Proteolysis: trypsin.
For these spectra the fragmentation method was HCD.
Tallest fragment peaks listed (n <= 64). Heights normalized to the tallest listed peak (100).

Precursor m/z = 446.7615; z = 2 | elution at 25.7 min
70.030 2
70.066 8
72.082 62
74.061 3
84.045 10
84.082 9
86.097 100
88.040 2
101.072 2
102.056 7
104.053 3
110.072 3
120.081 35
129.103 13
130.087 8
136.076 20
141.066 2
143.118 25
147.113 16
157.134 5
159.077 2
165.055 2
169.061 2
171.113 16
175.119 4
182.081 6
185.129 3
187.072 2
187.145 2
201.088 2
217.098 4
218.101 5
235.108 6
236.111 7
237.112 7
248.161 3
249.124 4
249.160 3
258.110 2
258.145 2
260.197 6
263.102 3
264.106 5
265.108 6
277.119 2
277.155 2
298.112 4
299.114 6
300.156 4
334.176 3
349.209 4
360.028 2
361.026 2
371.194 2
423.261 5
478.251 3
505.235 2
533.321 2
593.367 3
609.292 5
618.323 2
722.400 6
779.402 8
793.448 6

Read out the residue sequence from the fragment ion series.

The uncharged mass of the precursor at m/z 446.7615 (2+) is 891.508 Da.

y fragments, read from the C-terminus, starting with one water and one proton (19.018):
y1 147.113: +128.095 = K
y2 260.197: +113.084 = L/I
y3 423.261: +163.064 = Y
y5 593.367: +170.106 = a gap that fits A + V, or G + L/I (order open)
y7 793.448: +200.081 = a gap that fits A + E (order open)
Mass difference, last y ion to MH+: 99.07 = V

b series, reading in from the N-terminus, initial value a proton (1.007):
b2 171.113: +170.106 = a gap that fits A + V, or G + L/I (order open)
b3 300.156: +129.043 = E

Between the cleavages of b 171.113 and y 793.448, by the precursor mass: 71.04 = A

Combined: VAE[170.106]YLK. These steps give only the mass of each gap. L stands for leucine or isoleucine, which have the same mass.

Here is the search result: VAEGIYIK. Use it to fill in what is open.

170.106 = GI (calculated 170.106)
The whole peptide comes to 891.507 Da, against 891.508 measured.

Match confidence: near certain, 99%
Peak identities:
Imm-L/I 86.097
Imm-V 72.082
a2 143.118
Imm-Y 136.076
b2 171.113
y1 147.113
y1-H2O 129.103
Imm-E-H2O 84.045
Imm-K-NH3 84.082
y1-NH3 130.087
Imm-E 102.056
y7 793.448
y2 260.197
y3 423.261
b3 300.156
int IY-CO 249.160
y5 593.367
int GIY 334.176
int IY 277.155
int EG-H2O 169.061
int EG-CO 159.077
int EG 187.072
int AEG 258.110
int AE 201.088
int AEGI 371.194